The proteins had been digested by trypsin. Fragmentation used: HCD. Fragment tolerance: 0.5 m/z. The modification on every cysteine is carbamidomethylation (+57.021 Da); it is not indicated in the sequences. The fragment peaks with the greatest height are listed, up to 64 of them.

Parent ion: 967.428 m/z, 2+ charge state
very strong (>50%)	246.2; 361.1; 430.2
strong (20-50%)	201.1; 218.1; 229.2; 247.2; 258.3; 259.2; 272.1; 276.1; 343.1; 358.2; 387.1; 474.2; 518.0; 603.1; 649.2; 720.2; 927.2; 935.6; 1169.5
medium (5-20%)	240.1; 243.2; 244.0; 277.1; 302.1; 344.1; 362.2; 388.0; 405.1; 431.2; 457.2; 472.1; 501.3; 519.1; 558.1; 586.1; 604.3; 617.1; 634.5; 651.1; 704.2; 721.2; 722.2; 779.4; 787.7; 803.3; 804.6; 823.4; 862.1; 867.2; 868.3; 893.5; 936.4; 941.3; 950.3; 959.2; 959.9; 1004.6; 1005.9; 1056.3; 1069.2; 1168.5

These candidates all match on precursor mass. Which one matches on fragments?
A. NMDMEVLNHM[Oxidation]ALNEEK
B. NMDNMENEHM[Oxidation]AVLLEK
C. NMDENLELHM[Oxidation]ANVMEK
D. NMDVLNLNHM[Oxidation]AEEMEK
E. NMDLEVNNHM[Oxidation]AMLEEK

E, sequence NMDLEVNNHM[Oxidation]AMLEEK. Ion types: b and y; matched: 8 for A, 5 for B, 6 for C, 4 for D and 13 for E.

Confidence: 98%
Annotated peaks: b2 = 246.2 | b3 = 361.1 | y3-H2O = 387.1 | y2 = 276.1 | a2 = 218.1 | b4 = 474.2 | b5 = 603.1 | b3-H2O = 343.1 | y5 = 649.2 | y6 = 720.2 | y4 = 518.0 | y3 = 405.1 | y3-H2O 13C = 388.0 | b3 13C = 362.2 | y6 13C = 721.2 | b4-NH3 = 457.2 | y7 = 867.2 | b5-NH3 = 586.1